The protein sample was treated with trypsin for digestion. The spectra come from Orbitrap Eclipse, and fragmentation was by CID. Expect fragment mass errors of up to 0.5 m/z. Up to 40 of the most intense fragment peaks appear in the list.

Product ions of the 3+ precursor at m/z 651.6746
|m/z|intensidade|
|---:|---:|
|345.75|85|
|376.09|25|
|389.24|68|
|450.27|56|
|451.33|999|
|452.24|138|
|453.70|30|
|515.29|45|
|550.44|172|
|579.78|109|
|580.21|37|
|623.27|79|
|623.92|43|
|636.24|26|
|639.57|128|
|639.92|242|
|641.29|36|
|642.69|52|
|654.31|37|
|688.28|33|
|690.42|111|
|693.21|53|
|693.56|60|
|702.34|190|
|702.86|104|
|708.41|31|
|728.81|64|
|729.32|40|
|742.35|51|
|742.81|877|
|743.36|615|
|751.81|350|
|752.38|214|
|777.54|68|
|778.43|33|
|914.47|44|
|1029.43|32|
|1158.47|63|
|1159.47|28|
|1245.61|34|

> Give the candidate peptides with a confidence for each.
- [+304.2071]-DFSPYDESGTVK[+304.2071], 99%

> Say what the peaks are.
451.33 y1, 452.24 y1 isotope, 515.29 b6^2+, 550.44 y2, 579.78 b7^2+, 623.27 b8^2+, 654.31 b3, 690.42 y4-H2O, 702.34 b10^2+, 708.41 y4, 742.81 b11-H2O^2+, 751.81 b11^2+, 777.54 y5-H2O, 914.47 b5, 1029.43 b6, 1158.47 b7, 1159.47 b7 isotope, 1245.61 b8

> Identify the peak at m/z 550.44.
m/z 550.44 = y2; the last 2 residues (VK), charge 1+.

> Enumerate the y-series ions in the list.
y1, y2 and y4.